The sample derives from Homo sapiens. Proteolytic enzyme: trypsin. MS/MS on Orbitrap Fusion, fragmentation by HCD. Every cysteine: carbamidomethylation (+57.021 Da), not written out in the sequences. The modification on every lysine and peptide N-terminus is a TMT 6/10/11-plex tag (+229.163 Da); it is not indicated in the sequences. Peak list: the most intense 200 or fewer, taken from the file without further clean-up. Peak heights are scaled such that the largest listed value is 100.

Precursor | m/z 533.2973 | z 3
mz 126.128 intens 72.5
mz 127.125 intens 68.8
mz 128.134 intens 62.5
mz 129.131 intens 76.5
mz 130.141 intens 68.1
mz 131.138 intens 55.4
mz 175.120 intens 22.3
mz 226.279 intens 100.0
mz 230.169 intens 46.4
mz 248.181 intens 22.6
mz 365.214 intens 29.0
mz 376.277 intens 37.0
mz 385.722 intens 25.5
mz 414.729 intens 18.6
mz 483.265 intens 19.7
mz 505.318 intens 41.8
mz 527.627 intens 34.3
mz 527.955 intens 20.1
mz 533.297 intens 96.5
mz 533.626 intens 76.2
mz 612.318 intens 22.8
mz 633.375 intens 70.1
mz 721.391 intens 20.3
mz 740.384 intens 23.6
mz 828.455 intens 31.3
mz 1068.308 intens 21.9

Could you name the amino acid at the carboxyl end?
K, lysine.

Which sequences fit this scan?
RNQEAHQEK (98%)

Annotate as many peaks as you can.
[(126.128, "reporter"), (127.125, "reporter"), (128.134, "reporter"), (129.131, "reporter"), (130.141, "reporter"), (131.138, "reporter"), (230.169, "intact tag"), (376.277, "y1"), (385.722, "y4(2+)"), (414.729, "b5(2+)"), (483.265, "b6(2+)"), (505.318, "y2"), (527.627, "prec-NH3(3+)"), (533.297, "prec(3+)"), (533.626, "prec(3+) isotope"), (633.375, "y3"), (740.384, "b4-NH3"), (828.455, "b5")]